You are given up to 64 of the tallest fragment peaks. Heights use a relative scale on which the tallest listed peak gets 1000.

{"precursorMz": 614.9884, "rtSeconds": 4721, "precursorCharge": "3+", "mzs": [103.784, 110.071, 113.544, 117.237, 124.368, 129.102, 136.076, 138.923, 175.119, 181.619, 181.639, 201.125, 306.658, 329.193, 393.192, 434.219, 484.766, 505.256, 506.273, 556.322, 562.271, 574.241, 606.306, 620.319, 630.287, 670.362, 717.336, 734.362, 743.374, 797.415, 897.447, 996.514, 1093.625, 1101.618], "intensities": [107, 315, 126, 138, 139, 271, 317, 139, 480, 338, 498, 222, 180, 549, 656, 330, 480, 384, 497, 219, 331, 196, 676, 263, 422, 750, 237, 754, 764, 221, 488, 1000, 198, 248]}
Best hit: LSYLHEPGVLNNLAM[+15.9949]R (firm)
Modified residues: oxidation on M15 | Formula: C81H131N23O24S | Precursor error: -1.3 ppm | Share of listed intensity explained: 58% | Bonds covered: 9 of 15 | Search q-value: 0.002 | Stretches of unproven order: L1-S2, Y3-E6, P7-G8, A14-M15
Peak assignments:
996.514	b9+
743.374	b6+
734.362	y6+
670.362	y6-CH4SO+
393.192	y3+
329.193	y3-CH4SO+
506.273	y4+
897.447	b8+
175.119	y1+
136.076	immonium Y
110.071	immonium H
620.319	y5+
717.336	y6-NH3+
201.125	b2+
556.322	y5-CH4SO+

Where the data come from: The sample was taken from Arabidopsis thaliana. Recorded for this sample: genotype: DCS3 overexpression (HA tag); treatment: immunoprecipitation bait DCS3 (HA tag). The protein sample was treated with trypsin for digestion. Instrument and fragmentation method: Orbitrap Fusion, HCD.